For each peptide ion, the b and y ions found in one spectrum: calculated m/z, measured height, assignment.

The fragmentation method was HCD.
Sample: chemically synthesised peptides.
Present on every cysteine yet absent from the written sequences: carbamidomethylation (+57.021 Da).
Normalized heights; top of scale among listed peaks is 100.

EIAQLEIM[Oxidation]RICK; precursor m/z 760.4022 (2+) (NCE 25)
(147.113,14.1) [y1];(243.134,28.6) [b2];(307.143,58.9) [y2];(314.171,12.8) [b3]
(420.228,9.6) [y3];(442.230,31.7) [b4];(539.791,6.1) [y8 2+];(550.792,3.4) [b9 2+]
(555.314,18.2) [b5];(576.329,17.1) [y4];(603.820,32.3) [y9 2+];(607.334,27.8) [b10 2+]
(639.339,100.0) [y10 2+];(684.356,13.0) [b6];(687.349,6.5) [b11 2+];(695.881,19.4) [y11 2+]
(723.364,26.0) [y5];(797.440,4.5) [b7];(836.448,33.1) [y6];(944.476,2.2) [b8]
(965.491,51.2) [y7];(1078.575,44.6) [y8];(1100.577,7.0) [b9];(1206.633,13.6) [y9]
(1213.661,35.4) [b10];(1277.670,18.2) [y10];(1373.692,8.3) [b11]

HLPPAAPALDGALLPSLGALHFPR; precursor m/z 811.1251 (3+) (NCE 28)
(175.119,2.1) [y1];(251.150,100.0) [b2];(272.172,8.0) [y2];(342.695,2.2) [b7 2+]
(378.214,2.7) [b8 2+];(399.224,3.1) [y7 2+];(419.240,6.6) [y3];(434.756,8.6) [b9 2+]
(455.767,2.0) [y8 2+];(492.269,2.5) [b10 2+];(520.780,38.7) [b11 2+];(547.809,62.8) [y10 2+]
(556.298,53.1) [b12 2+];(556.299,53.1) [y4];(587.330,12.0) [b6];(604.351,16.9) [y11 2+]
(612.840,25.2) [b13 2+];(660.893,3.5) [y12 2+];(669.382,11.2) [b14 2+];(669.383,11.2) [y5]
(740.420,3.6) [y6];(755.420,5.9) [b8];(797.442,23.3) [y7];(881.996,5.2) [b19 2+]
(923.023,3.9) [y18 2+];(983.531,2.4) [b10];(994.060,2.6) [y20 2+];(997.558,5.0) [y9]
(1007.068,3.1) [b21 2+];(1040.552,3.0) [b11];(1042.586,4.7) [y21 2+];(1091.113,94.9) [y22 2+]
(1094.611,89.6) [y10];(1111.589,19.5) [b12];(1207.695,10.5) [y11];(1224.674,16.2) [b13]
(1320.779,2.2) [y12];(1337.758,12.9) [b14]

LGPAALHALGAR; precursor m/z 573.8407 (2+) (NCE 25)
(171.113,1.7) [b2];(175.119,3.0) [y1];(246.156,1.1) [y2];(268.166,3.5) [b3]
(303.178,6.4) [y3];(312.682,0.5) [y6 2+];(339.203,5.1) [b4];(369.224,0.9) [y7 2+]
(404.743,4.0) [y8 2+];(410.240,15.8) [b5];(416.262,6.6) [y4];(440.262,0.9) [y9 2+]
(487.299,14.8) [y5];(488.788,100.0) [y10 2+];(517.299,53.6) [y11 2+];(523.324,12.0) [b6]
(624.358,38.2) [y6];(660.383,7.8) [b7];(731.420,4.4) [b8];(737.442,24.4) [y7]
(808.479,14.9) [y8];(844.504,4.0) [b9];(879.516,5.0) [y9];(901.525,0.6) [b10]
(972.562,1.7) [b11];(976.569,2.7) [y10];(1033.590,1.3) [y11]

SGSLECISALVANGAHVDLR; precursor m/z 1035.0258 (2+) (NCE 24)
(175.119,26.0) [y1];(288.203,79.6) [y2];(403.230,28.7) [y3];(474.219,10.7) [b5]
(502.298,17.2) [y4];(634.250,18.6) [b6];(639.357,23.6) [y5];(747.334,23.2) [b7]
(767.416,28.7) [y7];(881.459,42.9) [y8];(905.403,22.9) [b9];(952.496,100.0) [y9]
(1018.487,39.4) [b10];(1051.564,76.9) [y10];(1117.556,27.5) [b11];(1164.648,59.8) [y11]
(1235.686,20.7) [y12];(1322.718,80.4) [y13];(1435.802,19.8) [y14];(1595.832,18.7) [y15]
(1666.822,14.4) [b17];(1781.849,36.6) [b18]

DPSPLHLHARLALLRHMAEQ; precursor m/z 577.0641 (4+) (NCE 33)
(147.076,100.0) [y1];(213.087,31.1) [b2];(300.119,22.8) [b3];(347.156,2.1) [y3]
(397.172,1.4) [b4];(442.724,1.0) [y7 2+];(478.197,1.6) [y4];(512.300,2.0) [b14 3+]
(553.647,1.7) [y14 3+];(599.334,27.7) [y15 3+];(610.020,4.9) [b16 3+];(637.028,6.7) [y16 3+]
(647.315,1.9) [b6];(653.700,5.4) [b17 3+];(669.377,52.2) [y11 2+];(669.379,52.2) [y17 3+]
(677.379,9.2) [b18 3+];(698.390,37.0) [y18 3+];(704.896,4.4) [y12 2+];(711.404,4.8) [b13 2+]
(720.393,17.8) [b19 3+];(773.425,17.1) [y13 2+];(829.967,13.3) [y14 2+];(898.497,14.8) [y15 2+]
(955.039,5.8) [y16 2+]